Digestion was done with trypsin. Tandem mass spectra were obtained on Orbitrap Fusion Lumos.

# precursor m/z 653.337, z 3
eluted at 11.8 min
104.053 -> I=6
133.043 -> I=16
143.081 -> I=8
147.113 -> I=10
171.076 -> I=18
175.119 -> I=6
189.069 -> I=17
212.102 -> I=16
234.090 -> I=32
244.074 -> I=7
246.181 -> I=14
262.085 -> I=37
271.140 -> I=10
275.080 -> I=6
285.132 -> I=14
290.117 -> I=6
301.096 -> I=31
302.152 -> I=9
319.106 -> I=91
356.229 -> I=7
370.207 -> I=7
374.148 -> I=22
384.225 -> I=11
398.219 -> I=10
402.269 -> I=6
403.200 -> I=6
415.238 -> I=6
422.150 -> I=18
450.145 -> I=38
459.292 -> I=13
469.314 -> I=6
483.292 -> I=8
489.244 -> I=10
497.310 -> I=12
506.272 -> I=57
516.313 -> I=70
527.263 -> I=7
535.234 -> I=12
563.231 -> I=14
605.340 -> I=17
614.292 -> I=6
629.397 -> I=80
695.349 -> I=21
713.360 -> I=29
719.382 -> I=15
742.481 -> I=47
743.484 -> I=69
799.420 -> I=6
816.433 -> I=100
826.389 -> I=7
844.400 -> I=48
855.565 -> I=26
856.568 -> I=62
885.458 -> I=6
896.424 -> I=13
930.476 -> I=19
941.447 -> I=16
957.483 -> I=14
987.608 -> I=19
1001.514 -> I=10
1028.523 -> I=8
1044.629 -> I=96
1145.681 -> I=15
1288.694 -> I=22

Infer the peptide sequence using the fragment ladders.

The precursor ion (m/z 653.337, charge 3+) has a neutral mass of 1956.989 Da.

y ladder, read from the C-terminal end, beginning with water plus a proton (19.018):
y1 175.119: +156.101 = R
y? 506.272: +331.153 = unidentified residues
y? 605.340: +99.068 = V
y? 719.382: +114.042 = N
y? 816.433: +97.051 = P
y? 930.476: +114.043 = N
y? 1001.514: +71.038 = A
Remainder from the last y ion to MH+: 956.48 = unidentified residues

b ladder, starting at 1.007 for a proton, read from the N-terminus:
b2 285.132: +284.125 = perhaps F + H (order unknown)
b3 398.219: +113.087 = L/I
b4 527.263: +129.044 = E
b5 614.292: +87.029 = S
b6 713.360: +99.068 = V
b7 844.400: +131.040 = M
b8 957.483: +113.083 = L/I
b9 1028.523: +71.040 = A

These steps get as far as (284.125 Da)LESVMLANPNV(331.153 Da)R, leaving the gaps open. Each L may be isoleucine.

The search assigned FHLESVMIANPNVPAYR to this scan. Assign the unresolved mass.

284.125 Da is FH, whose residues add up to 284.127.
331.153 Da is PAY, whose residues add up to 331.153.
Its calculated mass is 1956.988 Da, and the precursor gives 1956.989.

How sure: very strong
Fragment ions:
175.119  y1 +R
506.272  y4 +PAY
605.340  y5 +V
719.382  y6 +N
816.433  y7 +P
930.476  y8 +N
1001.514  y9 +A
285.132  b2 +FH
398.219  b3 +L
527.263  b4 +E
614.292  b5 +S
713.360  b6 +V
844.400  b7 +M
957.483  b8 +I
1028.523  b9 +A
489.244  y4-NH3
695.349  b6-H2O
826.389  b7-H2O
415.238  int VMIA
104.053  imm(M)